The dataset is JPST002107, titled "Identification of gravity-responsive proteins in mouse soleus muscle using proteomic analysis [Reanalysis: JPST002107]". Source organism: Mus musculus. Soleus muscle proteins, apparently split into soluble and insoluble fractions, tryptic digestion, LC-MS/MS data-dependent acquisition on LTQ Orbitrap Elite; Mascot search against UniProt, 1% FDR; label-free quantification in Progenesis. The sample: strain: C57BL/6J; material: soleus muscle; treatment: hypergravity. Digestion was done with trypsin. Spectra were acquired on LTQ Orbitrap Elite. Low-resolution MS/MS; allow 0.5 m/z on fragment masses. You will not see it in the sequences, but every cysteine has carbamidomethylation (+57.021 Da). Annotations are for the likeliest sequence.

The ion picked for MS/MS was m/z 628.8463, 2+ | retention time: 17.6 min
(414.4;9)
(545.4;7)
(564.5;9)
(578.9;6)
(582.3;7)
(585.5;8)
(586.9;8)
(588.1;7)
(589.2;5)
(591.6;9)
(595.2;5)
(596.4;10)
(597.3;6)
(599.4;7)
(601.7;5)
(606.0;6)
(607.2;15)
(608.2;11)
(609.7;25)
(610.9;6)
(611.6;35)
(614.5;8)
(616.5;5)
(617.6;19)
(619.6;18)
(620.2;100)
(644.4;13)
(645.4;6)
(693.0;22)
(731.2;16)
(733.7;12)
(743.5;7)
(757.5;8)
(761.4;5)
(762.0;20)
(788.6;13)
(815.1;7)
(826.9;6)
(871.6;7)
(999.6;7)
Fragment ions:
m/z 414.4: y(4)
m/z 564.5: y(10)(2+)
m/z 595.2: b(5)-H2O
m/z 596.4: b(5)-NH3
m/z 620.2: precursor-H2O(2+)
m/z 644.4: y(6)
m/z 645.4: y(6) M+1
m/z 743.5: y(7)
m/z 871.6: y(8)
m/z 999.6: y(9)
ID: EKQQVTEPVAK [very strong, 99%]
Elemental formula: C54H93N15O19; Mass error: +0.7 ppm; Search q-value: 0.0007; Taxon: Mus musculus; Measured neutral mass: 1255.678 Da; Order taken from the database: T6-E7, P8-K11